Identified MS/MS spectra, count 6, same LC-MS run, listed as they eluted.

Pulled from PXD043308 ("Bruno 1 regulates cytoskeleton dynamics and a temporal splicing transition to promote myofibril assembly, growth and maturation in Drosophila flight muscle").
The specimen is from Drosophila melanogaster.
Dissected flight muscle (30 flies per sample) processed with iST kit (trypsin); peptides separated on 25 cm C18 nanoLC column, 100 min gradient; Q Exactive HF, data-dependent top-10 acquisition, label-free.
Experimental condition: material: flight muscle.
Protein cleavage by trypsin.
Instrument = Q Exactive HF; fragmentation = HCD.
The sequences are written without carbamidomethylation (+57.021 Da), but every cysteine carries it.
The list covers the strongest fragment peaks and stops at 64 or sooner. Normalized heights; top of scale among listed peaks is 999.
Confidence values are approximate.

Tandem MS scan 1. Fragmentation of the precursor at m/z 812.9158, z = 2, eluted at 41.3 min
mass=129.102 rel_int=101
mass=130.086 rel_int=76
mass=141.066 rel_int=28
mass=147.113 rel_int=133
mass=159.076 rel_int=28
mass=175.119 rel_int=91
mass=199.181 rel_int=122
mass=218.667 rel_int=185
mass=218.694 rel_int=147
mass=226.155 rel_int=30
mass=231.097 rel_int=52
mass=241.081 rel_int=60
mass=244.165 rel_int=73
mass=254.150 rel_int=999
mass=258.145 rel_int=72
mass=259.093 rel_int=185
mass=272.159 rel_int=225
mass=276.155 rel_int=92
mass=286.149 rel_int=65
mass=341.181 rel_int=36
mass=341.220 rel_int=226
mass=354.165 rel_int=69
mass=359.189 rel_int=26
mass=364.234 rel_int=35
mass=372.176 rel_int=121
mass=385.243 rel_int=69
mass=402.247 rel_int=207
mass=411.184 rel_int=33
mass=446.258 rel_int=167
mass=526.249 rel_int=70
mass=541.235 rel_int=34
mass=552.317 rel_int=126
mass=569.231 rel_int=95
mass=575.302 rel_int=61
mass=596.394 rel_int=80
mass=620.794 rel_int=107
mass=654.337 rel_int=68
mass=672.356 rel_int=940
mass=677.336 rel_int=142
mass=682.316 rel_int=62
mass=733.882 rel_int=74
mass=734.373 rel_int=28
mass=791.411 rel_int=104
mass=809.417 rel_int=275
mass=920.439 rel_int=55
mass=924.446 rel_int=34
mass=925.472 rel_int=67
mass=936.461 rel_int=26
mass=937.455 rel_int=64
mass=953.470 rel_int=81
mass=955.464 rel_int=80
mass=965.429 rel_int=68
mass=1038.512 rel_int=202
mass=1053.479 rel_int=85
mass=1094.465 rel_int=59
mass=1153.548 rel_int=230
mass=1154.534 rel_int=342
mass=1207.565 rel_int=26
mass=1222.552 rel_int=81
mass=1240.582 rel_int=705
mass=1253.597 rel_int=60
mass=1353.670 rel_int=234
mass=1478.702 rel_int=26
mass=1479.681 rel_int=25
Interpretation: GTIISDTQHPEGLEK
Match probability: 99%
Precursor mass error: +4.1 ppm
Backbone bonds with an ion: 11 of 14
From protein: Titin (sls, Q9I7U4)
Interpreted peaks:
mz,ion
147.113,y1
276.155,y2
446.258,y4
575.302,y5
672.356,y6
809.417,y7
1038.512,y9
1153.548,y10
1240.582,y11
620.794,y11++
1353.670,y12
677.336,y12++
733.882,y13++
159.076,b2
272.159,b3
385.243,b4
953.470,b9
1478.702,b14
129.102,y1-H2O
130.086,y1-NH3
258.145,y2-H2O
654.337,y6-H2O
791.411,y7-H2O
920.439,y8-NH3
141.066,b2-H2O
254.150,b3-H2O
244.165,a3
925.472,a9
526.249,int. PEGLE
Likely co-fragmented peptide: EELVTEDEQPNPPK, charge 2, m/z 812.89; its peaks: b2 259.093, y3 341.220, b3 372.176, y5 552.317, y8 924.446, y9 1053.479, y10 1154.534, y11 1253.597

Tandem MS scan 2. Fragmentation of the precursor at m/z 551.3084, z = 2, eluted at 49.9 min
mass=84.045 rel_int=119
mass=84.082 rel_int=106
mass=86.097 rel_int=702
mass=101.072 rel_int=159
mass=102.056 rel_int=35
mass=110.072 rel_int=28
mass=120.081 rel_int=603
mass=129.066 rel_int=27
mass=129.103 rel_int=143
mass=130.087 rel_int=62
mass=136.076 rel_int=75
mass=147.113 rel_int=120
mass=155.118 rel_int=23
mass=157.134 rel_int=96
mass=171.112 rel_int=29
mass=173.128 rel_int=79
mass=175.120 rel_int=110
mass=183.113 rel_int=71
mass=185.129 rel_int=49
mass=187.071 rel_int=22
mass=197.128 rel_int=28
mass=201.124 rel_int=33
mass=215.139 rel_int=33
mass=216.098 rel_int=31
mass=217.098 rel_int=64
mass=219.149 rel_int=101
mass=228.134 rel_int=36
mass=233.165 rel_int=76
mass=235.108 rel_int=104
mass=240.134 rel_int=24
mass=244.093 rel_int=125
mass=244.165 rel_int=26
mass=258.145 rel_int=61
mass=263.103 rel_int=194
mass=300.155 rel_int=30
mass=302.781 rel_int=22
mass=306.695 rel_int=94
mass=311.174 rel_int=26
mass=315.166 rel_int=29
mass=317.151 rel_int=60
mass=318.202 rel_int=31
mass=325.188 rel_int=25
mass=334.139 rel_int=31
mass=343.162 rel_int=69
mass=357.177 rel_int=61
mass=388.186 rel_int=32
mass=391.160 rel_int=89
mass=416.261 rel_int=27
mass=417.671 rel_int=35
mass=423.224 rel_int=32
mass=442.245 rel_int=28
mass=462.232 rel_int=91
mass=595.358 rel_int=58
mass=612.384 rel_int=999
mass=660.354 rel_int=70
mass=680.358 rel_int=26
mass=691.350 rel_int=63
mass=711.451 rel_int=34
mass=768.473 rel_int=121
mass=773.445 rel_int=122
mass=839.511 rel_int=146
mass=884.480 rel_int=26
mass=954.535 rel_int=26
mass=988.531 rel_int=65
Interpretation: FDAGVPVGAIR
Match probability: 99%
Precursor mass error: +4.0 ppm
Backbone bonds with an ion: 7 of 10
From protein: Protein unzipped (uzip, P10379)
Interpreted peaks:
mz,ion
175.120,y1
416.261,y4
612.384,y6
306.695,y6++
711.451,y7
768.473,y8
839.511,y9
954.535,y10
263.103,b2
334.139,b3
391.160,b4
595.358,y6-NH3
235.108,a2
101.072,int. AG-CO
129.066,int. AG
157.134,int. AI-CO
185.129,int. AI
187.071,int. DA
197.128,int. VP
228.134,int. AGV
244.093,int. DAG
325.188,int. AGVP
343.162,int. DAGV
86.097,immonium L/I
120.081,immonium F

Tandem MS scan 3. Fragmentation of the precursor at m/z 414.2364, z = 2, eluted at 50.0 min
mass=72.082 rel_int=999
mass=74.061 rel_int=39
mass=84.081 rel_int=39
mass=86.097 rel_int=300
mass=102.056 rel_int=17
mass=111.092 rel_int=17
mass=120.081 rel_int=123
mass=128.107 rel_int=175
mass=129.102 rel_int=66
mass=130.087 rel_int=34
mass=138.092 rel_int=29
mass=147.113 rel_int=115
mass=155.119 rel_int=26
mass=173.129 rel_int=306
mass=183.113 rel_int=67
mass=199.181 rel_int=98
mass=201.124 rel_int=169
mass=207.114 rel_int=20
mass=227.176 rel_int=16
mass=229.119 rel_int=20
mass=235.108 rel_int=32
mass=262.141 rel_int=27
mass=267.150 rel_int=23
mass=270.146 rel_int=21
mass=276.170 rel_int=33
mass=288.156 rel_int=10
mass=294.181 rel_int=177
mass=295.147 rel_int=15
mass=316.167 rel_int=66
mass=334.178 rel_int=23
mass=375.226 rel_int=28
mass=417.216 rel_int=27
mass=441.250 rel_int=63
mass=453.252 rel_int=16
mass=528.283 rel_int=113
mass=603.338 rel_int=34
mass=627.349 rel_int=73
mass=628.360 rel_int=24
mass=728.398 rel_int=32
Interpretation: VTVSFFK
Match probability: 99%
Precursor mass error: -0.8 ppm
Backbone bonds with an ion: 6 of 6
From protein: Fasciclin-1 (Fas1, P10674)
Interpreted peaks:
mz,ion
147.113,y1
294.181,y2
441.250,y3
528.283,y4
627.349,y5
728.398,y6
201.124,b2
129.102,y1-H2O
130.087,y1-NH3
276.170,y2-H2O
183.113,b2-H2O
173.129,a2
207.114,int. SF-CO
235.108,int. SF
267.150,int. FF-CO
270.146,int. TVS-H2O
288.156,int. TVS
295.147,int. FF
316.167,int. VSF-H2O
334.178,int. VSF
72.082,immonium V
74.061,immonium T
84.081,immonium K-NH3
120.081,immonium F

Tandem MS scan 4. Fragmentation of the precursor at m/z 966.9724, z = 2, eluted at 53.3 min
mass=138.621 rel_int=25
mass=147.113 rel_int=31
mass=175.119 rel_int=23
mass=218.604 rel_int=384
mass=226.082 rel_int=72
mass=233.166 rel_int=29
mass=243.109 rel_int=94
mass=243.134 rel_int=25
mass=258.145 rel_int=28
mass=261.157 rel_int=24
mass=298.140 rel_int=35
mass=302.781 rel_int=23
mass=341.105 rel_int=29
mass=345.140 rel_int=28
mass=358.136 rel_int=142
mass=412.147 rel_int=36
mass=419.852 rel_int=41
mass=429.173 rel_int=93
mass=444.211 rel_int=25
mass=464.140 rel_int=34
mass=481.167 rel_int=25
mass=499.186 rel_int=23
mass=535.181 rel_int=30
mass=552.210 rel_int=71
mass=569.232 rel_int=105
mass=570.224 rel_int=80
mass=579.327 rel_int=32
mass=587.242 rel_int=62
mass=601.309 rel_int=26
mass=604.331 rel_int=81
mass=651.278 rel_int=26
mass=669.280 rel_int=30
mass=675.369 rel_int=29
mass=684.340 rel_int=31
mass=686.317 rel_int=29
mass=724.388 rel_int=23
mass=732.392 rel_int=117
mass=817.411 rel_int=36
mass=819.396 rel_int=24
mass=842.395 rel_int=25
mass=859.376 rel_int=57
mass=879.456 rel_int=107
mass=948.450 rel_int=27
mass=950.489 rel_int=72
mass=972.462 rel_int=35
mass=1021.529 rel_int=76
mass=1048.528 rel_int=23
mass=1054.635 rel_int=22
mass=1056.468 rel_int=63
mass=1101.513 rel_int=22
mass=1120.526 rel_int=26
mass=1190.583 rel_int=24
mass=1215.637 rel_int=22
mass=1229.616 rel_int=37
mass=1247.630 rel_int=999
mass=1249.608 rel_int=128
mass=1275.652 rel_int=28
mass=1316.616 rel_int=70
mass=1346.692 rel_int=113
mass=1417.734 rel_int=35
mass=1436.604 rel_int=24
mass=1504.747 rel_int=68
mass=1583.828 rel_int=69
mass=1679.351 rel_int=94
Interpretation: NQDASAVPEAAFGAGSAIEK
Match probability: 99%
Precursor mass error: +4.0 ppm
Backbone bonds with an ion: 13 of 19
Interpreted peaks:
mz,ion
147.113,y1
604.331,y6
675.369,y7
732.392,y8
879.456,y9
950.489,y10
1021.529,y11
1247.630,y13
1346.692,y14
1417.734,y15
1504.747,y16
243.109,b2
358.136,b3
429.173,b4
587.242,b6
686.317,b7
258.145,y2-H2O
1229.616,y13-H2O
226.082,b2-NH3
341.105,b3-NH3
412.147,b4-NH3
569.232,b6-H2O
669.280,b7-NH3
243.134,int. IE
298.140,int. PEA
345.140,int. DASA

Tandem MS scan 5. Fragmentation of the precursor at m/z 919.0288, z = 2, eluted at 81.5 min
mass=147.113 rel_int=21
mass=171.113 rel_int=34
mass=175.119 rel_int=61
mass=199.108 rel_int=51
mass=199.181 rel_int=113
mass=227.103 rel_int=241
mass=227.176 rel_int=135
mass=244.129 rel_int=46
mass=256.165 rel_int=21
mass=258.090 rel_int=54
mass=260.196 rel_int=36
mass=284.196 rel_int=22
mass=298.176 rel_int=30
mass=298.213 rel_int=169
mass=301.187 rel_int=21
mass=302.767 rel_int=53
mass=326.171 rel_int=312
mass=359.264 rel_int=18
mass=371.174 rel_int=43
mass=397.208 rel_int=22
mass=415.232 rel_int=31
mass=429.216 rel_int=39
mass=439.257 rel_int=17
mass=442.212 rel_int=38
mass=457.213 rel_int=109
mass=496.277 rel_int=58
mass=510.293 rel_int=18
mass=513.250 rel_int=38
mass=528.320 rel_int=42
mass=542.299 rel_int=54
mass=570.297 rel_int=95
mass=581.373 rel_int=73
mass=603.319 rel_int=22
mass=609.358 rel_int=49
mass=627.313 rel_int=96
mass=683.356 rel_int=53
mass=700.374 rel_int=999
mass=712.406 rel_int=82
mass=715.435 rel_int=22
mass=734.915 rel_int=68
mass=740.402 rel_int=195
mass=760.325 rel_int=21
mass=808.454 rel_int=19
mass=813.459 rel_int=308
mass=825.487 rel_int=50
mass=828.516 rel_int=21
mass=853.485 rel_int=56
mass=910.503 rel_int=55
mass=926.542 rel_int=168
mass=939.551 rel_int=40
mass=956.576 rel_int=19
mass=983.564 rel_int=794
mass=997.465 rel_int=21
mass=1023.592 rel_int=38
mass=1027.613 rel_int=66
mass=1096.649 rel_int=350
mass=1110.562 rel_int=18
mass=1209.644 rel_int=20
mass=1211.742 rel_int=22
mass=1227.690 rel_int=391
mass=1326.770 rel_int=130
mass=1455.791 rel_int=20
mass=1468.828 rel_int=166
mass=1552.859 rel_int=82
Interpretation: LIAAPCLAAQLENIVLK
Match probability: 90%
Precursor mass error: -6.1 ppm
Backbone bonds with an ion: 11 of 16
Interpreted peaks:
mz,ion
147.113,y1
260.196,y2
359.264,y3
715.435,y6
828.516,y7
956.576,y8
1027.613,y9
1211.742,y11
1468.828,y13
734.915,y13++
227.176,b2
298.213,b3
939.551,y8-NH3
853.485,y16-H2O++
199.181,a2
Likely co-fragmented peptide: LGLPEVMLGLLPGGGGTVR, charge 2, m/z 918.53; its peaks: b2 171.113, y1 175.119, b3 284.196, b5 510.293, y7 603.319, b6 609.358, y8 700.374, b7 740.402, y9 813.459, b9 910.503, y10 926.542, y11 983.564, b10 1023.592, y12 1096.649, y13 1227.690, y15 1455.791, y16 1552.859

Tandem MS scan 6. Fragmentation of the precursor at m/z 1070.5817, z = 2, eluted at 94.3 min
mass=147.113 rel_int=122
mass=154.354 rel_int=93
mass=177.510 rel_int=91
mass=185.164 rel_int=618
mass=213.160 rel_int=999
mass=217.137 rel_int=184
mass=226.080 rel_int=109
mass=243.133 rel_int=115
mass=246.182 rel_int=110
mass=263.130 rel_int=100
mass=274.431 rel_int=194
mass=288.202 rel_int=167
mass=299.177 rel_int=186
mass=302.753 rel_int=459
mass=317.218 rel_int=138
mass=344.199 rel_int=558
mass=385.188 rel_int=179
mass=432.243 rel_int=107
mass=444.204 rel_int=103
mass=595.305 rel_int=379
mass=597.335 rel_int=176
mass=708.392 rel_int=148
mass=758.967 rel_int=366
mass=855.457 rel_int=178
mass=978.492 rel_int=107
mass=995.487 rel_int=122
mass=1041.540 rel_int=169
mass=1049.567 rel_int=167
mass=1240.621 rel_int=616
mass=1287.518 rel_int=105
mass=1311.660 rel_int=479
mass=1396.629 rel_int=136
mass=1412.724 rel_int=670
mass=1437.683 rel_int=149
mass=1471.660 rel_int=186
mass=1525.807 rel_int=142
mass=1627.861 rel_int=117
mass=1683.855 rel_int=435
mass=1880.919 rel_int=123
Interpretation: IVMIGTLTAAQWFIYDAVK
Match probability: 99%
Precursor mass error: +2.3 ppm
Backbone bonds with an ion: 15 of 18
From protein: Phosphate carrier protein, mitochondrial (Mpcp1, Q7JUS9)
Interpreted peaks:
mz,ion
147.113,y1
246.182,y2
317.218,y3
432.243,y4
595.305,y5
708.392,y6
855.457,y7
1041.540,y8
1240.621,y10
1311.660,y11
1412.724,y12
1525.807,y13
1683.855,y15
213.160,b2
344.199,b3
597.335,b6-H2O
185.164,a2